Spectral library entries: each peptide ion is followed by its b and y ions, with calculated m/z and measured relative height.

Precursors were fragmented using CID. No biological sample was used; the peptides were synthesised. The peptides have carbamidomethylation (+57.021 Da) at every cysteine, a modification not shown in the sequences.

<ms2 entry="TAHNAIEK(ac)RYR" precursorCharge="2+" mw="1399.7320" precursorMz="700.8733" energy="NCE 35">
<peak_list>
<p moz="310.151" height="16" annotation="b3"/>
<p moz="338.182" height="18" annotation="y2"/>
<p moz="369.182" height="4" annotation="b7^2+"/>
<p moz="397.219" height="4" annotation="y5^2+"/>
<p moz="424.194" height="15" annotation="b4"/>
<p moz="453.761" height="2" annotation="y6^2+"/>
<p moz="489.280" height="12" annotation="y7^2+"/>
<p moz="494.283" height="10" annotation="y3"/>
<p moz="495.231" height="35" annotation="b5"/>
<p moz="532.286" height="6" annotation="b9^2+"/>
<p moz="546.301" height="11" annotation="y8^2+"/>
<p moz="608.315" height="26" annotation="b6"/>
<p moz="613.817" height="8" annotation="b10^2+"/>
<p moz="614.831" height="45" annotation="y9^2+"/>
<p moz="650.349" height="14" annotation="y10^2+"/>
<p moz="664.389" height="100" annotation="y4"/>
<p moz="737.358" height="41" annotation="b7"/>
<p moz="793.432" height="14" annotation="y5"/>
<p moz="906.516" height="11" annotation="y6"/>
<p moz="907.463" height="9" annotation="b8"/>
<p moz="977.553" height="12" annotation="y7"/>
<p moz="1063.564" height="18" annotation="b9"/>
<p moz="1091.596" height="7" annotation="y8"/>
<p moz="1226.628" height="21" annotation="b10"/>
</peak_list>
</ms2>

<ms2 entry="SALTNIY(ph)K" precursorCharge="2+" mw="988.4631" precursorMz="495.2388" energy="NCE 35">
<peak_list>
<p moz="147.113" height="1" annotation="y1"/>
<p moz="159.076" height="13" annotation="b2"/>
<p moz="272.160" height="19" annotation="b3"/>
<p moz="373.208" height="17" annotation="b4"/>
<p moz="390.142" height="23" annotation="y2"/>
<p moz="416.204" height="84" annotation="y6^2+"/>
<p moz="451.723" height="6" annotation="y7^2+"/>
<p moz="487.251" height="48" annotation="b5"/>
<p moz="503.227" height="14" annotation="y3"/>
<p moz="600.335" height="8" annotation="b6"/>
<p moz="617.269" height="41" annotation="y4"/>
<p moz="718.317" height="100" annotation="y5"/>
<p moz="831.401" height="65" annotation="y6"/>
<p moz="843.365" height="5" annotation="b7"/>
<p moz="902.438" height="2" annotation="y7"/>
</peak_list>
</ms2>

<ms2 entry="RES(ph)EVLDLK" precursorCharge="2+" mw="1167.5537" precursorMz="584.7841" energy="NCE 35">
<peak_list>
<p moz="244.658" height="4" annotation="y4^2+"/>
<p moz="260.197" height="72" annotation="y2"/>
<p moz="286.151" height="12" annotation="b2"/>
<p moz="341.134" height="6" annotation="b5^2+"/>
<p moz="358.713" height="4" annotation="y6^2+"/>
<p moz="375.224" height="10" annotation="y3"/>
<p moz="442.212" height="2" annotation="y7^2+"/>
<p moz="453.149" height="7" annotation="b3"/>
<p moz="455.189" height="2" annotation="b7^2+"/>
<p moz="488.308" height="13" annotation="y4"/>
<p moz="506.734" height="12" annotation="y8^2+"/>
<p moz="511.731" height="3" annotation="b8^2+"/>
<p moz="681.260" height="17" annotation="b5"/>
<p moz="716.419" height="11" annotation="y6"/>
<p moz="794.344" height="15" annotation="b6"/>
<p moz="883.417" height="6" annotation="y7"/>
<p moz="909.371" height="100" annotation="b7"/>
<p moz="1012.460" height="1" annotation="y8"/>
<p moz="1022.455" height="15" annotation="b8"/>
</peak_list>
</ms2>

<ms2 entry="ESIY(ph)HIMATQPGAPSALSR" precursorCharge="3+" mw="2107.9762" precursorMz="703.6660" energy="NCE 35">
<peak_list>
<p moz="217.082" height="1" annotation="b2"/>
<p moz="262.151" height="3" annotation="y2"/>
<p moz="315.682" height="6" annotation="y6^2+"/>
<p moz="330.166" height="1" annotation="b3"/>
<p moz="375.235" height="6" annotation="y3"/>
<p moz="412.173" height="4" annotation="b6^2+"/>
<p moz="428.238" height="91" annotation="y9^2+"/>
<p moz="446.272" height="5" annotation="y4"/>
<p moz="477.693" height="3" annotation="b7^2+"/>
<p moz="492.267" height="10" annotation="y10^2+"/>
<p moz="513.212" height="15" annotation="b8^2+"/>
<p moz="533.304" height="4" annotation="y5"/>
<p moz="542.791" height="8" annotation="y11^2+"/>
<p moz="563.736" height="5" annotation="b9^2+"/>
<p moz="573.196" height="12" annotation="b4"/>
<p moz="578.309" height="2" annotation="y12^2+"/>
<p moz="627.765" height="69" annotation="b10^2+"/>
<p moz="630.357" height="57" annotation="y6"/>
<p moz="643.830" height="9" annotation="y13^2+"/>
<p moz="676.291" height="31" annotation="b11^2+"/>
<p moz="710.255" height="2" annotation="b5"/>
<p moz="740.321" height="10" annotation="b13^2+"/>
<p moz="758.416" height="11" annotation="y8"/>
<p moz="768.901" height="4" annotation="y15^2+"/>
<p moz="788.847" height="5" annotation="b14^2+"/>
<p moz="823.339" height="4" annotation="b6"/>
<p moz="832.363" height="4" annotation="b15^2+"/>
<p moz="855.468" height="100" annotation="y9"/>
<p moz="867.881" height="55" annotation="b16^2+"/>
<p moz="890.416" height="8" annotation="y16^2+"/>
<p moz="924.424" height="17" annotation="b17^2+"/>
<p moz="946.958" height="3" annotation="y17^2+"/>
<p moz="954.379" height="20" annotation="b7"/>
<p moz="967.940" height="3" annotation="b18^2+"/>
<p moz="983.527" height="4" annotation="y10"/>
<p moz="990.474" height="6" annotation="y18^2+"/>
<p moz="1025.416" height="7" annotation="b8"/>
<p moz="1084.575" height="8" annotation="y11"/>
<p moz="1126.464" height="6" annotation="b9"/>
<p moz="1254.522" height="18" annotation="b10"/>
<p moz="1286.652" height="1" annotation="y13"/>
</peak_list>
</ms2>

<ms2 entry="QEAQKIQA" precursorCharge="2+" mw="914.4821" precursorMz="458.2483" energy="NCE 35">
<peak_list>
<p moz="218.114" height="3" annotation="y2"/>
<p moz="230.150" height="5" annotation="y4^2+"/>
<p moz="258.108" height="18" annotation="b2"/>
<p moz="329.146" height="8" annotation="b3"/>
<p moz="329.698" height="21" annotation="y6^2+"/>
<p moz="349.695" height="8" annotation="b6^2+"/>
<p moz="394.219" height="3" annotation="y7^2+"/>
<p moz="413.725" height="100" annotation="b7^2+"/>
<p moz="585.299" height="3" annotation="b5"/>
<p moz="587.351" height="23" annotation="y5"/>
<p moz="658.388" height="51" annotation="y6"/>
<p moz="698.383" height="4" annotation="b6"/>
<p moz="787.431" height="3" annotation="y7"/>
<p moz="826.442" height="3" annotation="b7"/>
</peak_list>
</ms2>

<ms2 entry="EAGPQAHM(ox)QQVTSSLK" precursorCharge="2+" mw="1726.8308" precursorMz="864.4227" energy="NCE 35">
<peak_list>
<p moz="434.261" height="15" annotation="y4"/>
<p moz="535.309" height="31" annotation="y5"/>
<p moz="634.377" height="15" annotation="y6"/>
<p moz="691.316" height="15" annotation="b7"/>
<p moz="735.872" height="38" annotation="y13^2+"/>
<p moz="762.436" height="8" annotation="y7"/>
<p moz="764.383" height="100" annotation="y14^2+"/>
<p moz="791.370" height="8" annotation="b15^2+"/>
<p moz="799.901" height="46" annotation="y15^2+"/>
<p moz="838.351" height="15" annotation="b8"/>
<p moz="890.494" height="15" annotation="y8"/>
<p moz="1037.530" height="23" annotation="y9"/>
<p moz="1174.589" height="31" annotation="y10"/>
<p moz="1193.537" height="15" annotation="b11"/>
<p moz="1245.626" height="15" annotation="y11"/>
</peak_list>
</ms2>

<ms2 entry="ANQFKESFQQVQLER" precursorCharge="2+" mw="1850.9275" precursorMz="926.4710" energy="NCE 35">
<peak_list>
<p moz="304.162" height="4" annotation="y2"/>
<p moz="314.146" height="8" annotation="b3"/>
<p moz="417.246" height="14" annotation="y3"/>
<p moz="461.214" height="16" annotation="b4"/>
<p moz="545.304" height="29" annotation="y4"/>
<p moz="589.309" height="3" annotation="b5"/>
<p moz="644.373" height="24" annotation="y5"/>
<p moz="696.367" height="10" annotation="y11^2+"/>
<p moz="718.352" height="24" annotation="b6"/>
<p moz="769.902" height="26" annotation="y12^2+"/>
<p moz="772.431" height="31" annotation="y6"/>
<p moz="774.894" height="2" annotation="b13^2+"/>
<p moz="805.384" height="8" annotation="b7"/>
<p moz="833.931" height="11" annotation="y13^2+"/>
<p moz="890.952" height="9" annotation="y14^2+"/>
<p moz="900.490" height="41" annotation="y7"/>
<p moz="952.452" height="7" annotation="b8"/>
<p moz="1047.558" height="37" annotation="y8"/>
<p moz="1080.511" height="7" annotation="b9"/>
<p moz="1134.590" height="100" annotation="y9"/>
<p moz="1208.569" height="6" annotation="b10"/>
<p moz="1263.633" height="97" annotation="y10"/>
<p moz="1307.638" height="12" annotation="b11"/>
<p moz="1391.728" height="32" annotation="y11"/>
<p moz="1435.696" height="7" annotation="b12"/>
<p moz="1538.796" height="11" annotation="y12"/>
<p moz="1548.781" height="4" annotation="b13"/>
<p moz="1677.823" height="8" annotation="b14"/>
</peak_list>
</ms2>

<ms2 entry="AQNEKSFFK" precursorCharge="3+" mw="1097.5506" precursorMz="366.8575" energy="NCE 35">
<peak_list>
<p moz="147.113" height="7" annotation="y1"/>
<p moz="200.103" height="17" annotation="b2"/>
<p moz="264.644" height="6" annotation="y4^2+"/>
<p moz="286.145" height="3" annotation="b5^2+"/>
<p moz="294.181" height="5" annotation="y2"/>
<p moz="314.146" height="1" annotation="b3"/>
<p moz="328.692" height="4" annotation="y5^2+"/>
<p moz="393.213" height="3" annotation="y6^2+"/>
<p moz="403.196" height="1" annotation="b7^2+"/>
<p moz="441.250" height="10" annotation="y3"/>
<p moz="443.188" height="4" annotation="b4"/>
<p moz="450.235" height="100" annotation="y7^2+"/>
<p moz="476.730" height="11" annotation="b8^2+"/>
<p moz="514.264" height="27" annotation="y8^2+"/>
<p moz="528.282" height="13" annotation="y4"/>
<p moz="656.377" height="2" annotation="y5"/>
</peak_list>
</ms2>

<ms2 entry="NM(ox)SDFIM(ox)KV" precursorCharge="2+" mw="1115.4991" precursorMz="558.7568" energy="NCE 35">
<peak_list>
<p moz="246.181" height="25" annotation="y2"/>
<p moz="253.654" height="1" annotation="y4^2+"/>
<p moz="262.086" height="41" annotation="b2"/>
<p moz="327.188" height="1" annotation="y5^2+"/>
<p moz="349.118" height="4" annotation="b3"/>
<p moz="393.217" height="37" annotation="y3"/>
<p moz="428.218" height="2" annotation="y7^2+"/>
<p moz="464.145" height="9" annotation="b4"/>
<p moz="500.217" height="27" annotation="b8^2+"/>
<p moz="501.735" height="15" annotation="y8^2+"/>
<p moz="506.301" height="20" annotation="y4"/>
<p moz="611.213" height="7" annotation="b5"/>
<p moz="653.369" height="14" annotation="y5"/>
<p moz="724.297" height="17" annotation="b6"/>
<p moz="768.396" height="22" annotation="y6"/>
<p moz="855.428" height="100" annotation="y7"/>
<p moz="871.332" height="31" annotation="b7"/>
<p moz="999.427" height="4" annotation="b8"/>
</peak_list>
</ms2>

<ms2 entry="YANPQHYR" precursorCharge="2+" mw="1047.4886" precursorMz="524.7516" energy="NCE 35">
<peak_list>
<p moz="175.119" height="4" annotation="y1"/>
<p moz="235.108" height="13" annotation="b2"/>
<p moz="302.154" height="2" annotation="y4^2+"/>
<p moz="338.182" height="12" annotation="y2"/>
<p moz="349.151" height="14" annotation="b3"/>
<p moz="350.680" height="15" annotation="y5^2+"/>
<p moz="407.701" height="59" annotation="y6^2+"/>
<p moz="437.696" height="2" annotation="b7^2+"/>
<p moz="443.220" height="14" annotation="y7^2+"/>
<p moz="446.203" height="3" annotation="b4"/>
<p moz="475.241" height="15" annotation="y3"/>
<p moz="574.262" height="2" annotation="b5"/>
<p moz="603.300" height="7" annotation="y4"/>
<p moz="700.353" height="100" annotation="y5"/>
<p moz="711.321" height="6" annotation="b6"/>
<p moz="814.395" height="18" annotation="y6"/>
<p moz="874.384" height="5" annotation="b7"/>
<p moz="885.433" height="2" annotation="y7"/>
</peak_list>
</ms2>

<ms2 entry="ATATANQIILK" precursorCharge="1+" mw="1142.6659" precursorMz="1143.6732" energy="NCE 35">
<peak_list>
<p moz="345.177" height="3" annotation="b4"/>
<p moz="373.281" height="7" annotation="y3"/>
<p moz="416.214" height="7" annotation="b5"/>
<p moz="486.365" height="50" annotation="y4"/>
<p moz="530.257" height="13" annotation="b6"/>
<p moz="614.424" height="30" annotation="y5"/>
<p moz="658.315" height="47" annotation="b7"/>
<p moz="728.466" height="57" annotation="y6"/>
<p moz="771.400" height="100" annotation="b8"/>
<p moz="799.504" height="37" annotation="y7"/>
<p moz="884.484" height="84" annotation="b9"/>
<p moz="900.551" height="49" annotation="y8"/>
<p moz="971.588" height="37" annotation="y9"/>
<p moz="997.568" height="47" annotation="b10"/>
<p moz="1072.636" height="6" annotation="y10"/>
</peak_list>
</ms2>

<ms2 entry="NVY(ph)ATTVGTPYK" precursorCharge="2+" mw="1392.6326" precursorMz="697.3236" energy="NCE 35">
<peak_list>
<p moz="214.119" height="4" annotation="b2"/>
<p moz="310.176" height="2" annotation="y2"/>
<p moz="383.211" height="10" annotation="y7^2+"/>
<p moz="407.229" height="31" annotation="y3"/>
<p moz="433.735" height="1" annotation="y8^2+"/>
<p moz="457.148" height="18" annotation="b3"/>
<p moz="469.253" height="5" annotation="y9^2+"/>
<p moz="508.277" height="19" annotation="y4"/>
<p moz="528.185" height="21" annotation="b4"/>
<p moz="565.298" height="100" annotation="y5"/>
<p moz="590.768" height="5" annotation="y10^2+"/>
<p moz="629.233" height="23" annotation="b5"/>
<p moz="640.302" height="20" annotation="y11^2+"/>
<p moz="664.366" height="35" annotation="y6"/>
<p moz="730.281" height="8" annotation="b6"/>
<p moz="765.414" height="27" annotation="y7"/>
<p moz="829.349" height="35" annotation="b7"/>
<p moz="866.462" height="26" annotation="y8"/>
<p moz="886.371" height="13" annotation="b8"/>
<p moz="937.499" height="33" annotation="y9"/>
<p moz="987.418" height="11" annotation="b9"/>
<p moz="1084.471" height="3" annotation="b10"/>
<p moz="1180.529" height="70" annotation="y10"/>
<p moz="1247.534" height="5" annotation="b11"/>
</peak_list>
</ms2>

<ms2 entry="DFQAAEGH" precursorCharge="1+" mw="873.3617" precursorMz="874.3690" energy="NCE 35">
<peak_list>
<p moz="263.103" height="3" annotation="b2"/>
<p moz="342.141" height="28" annotation="y3"/>
<p moz="391.161" height="16" annotation="b3"/>
<p moz="413.178" height="38" annotation="y4"/>
<p moz="462.198" height="34" annotation="b4"/>
<p moz="484.215" height="39" annotation="y5"/>
<p moz="533.235" height="36" annotation="b5"/>
<p moz="612.274" height="15" annotation="y6"/>
<p moz="662.278" height="53" annotation="b6"/>
<p moz="719.299" height="67" annotation="b7"/>
<p moz="759.342" height="100" annotation="y7"/>
</peak_list>
</ms2>

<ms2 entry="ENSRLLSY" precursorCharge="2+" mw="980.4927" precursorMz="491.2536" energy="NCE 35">
<peak_list>
<p moz="182.081" height="41" annotation="y1"/>
<p moz="244.093" height="2" annotation="b2"/>
<p moz="269.113" height="100" annotation="y2"/>
<p moz="382.197" height="10" annotation="y3"/>
<p moz="400.717" height="10" annotation="b7^2+"/>
<p moz="426.732" height="1" annotation="y7^2+"/>
<p moz="600.310" height="4" annotation="b5"/>
<p moz="651.382" height="2" annotation="y5"/>
<p moz="713.394" height="39" annotation="b6"/>
<p moz="738.414" height="7" annotation="y6"/>
<p moz="800.426" height="20" annotation="b7"/>
</peak_list>
</ms2>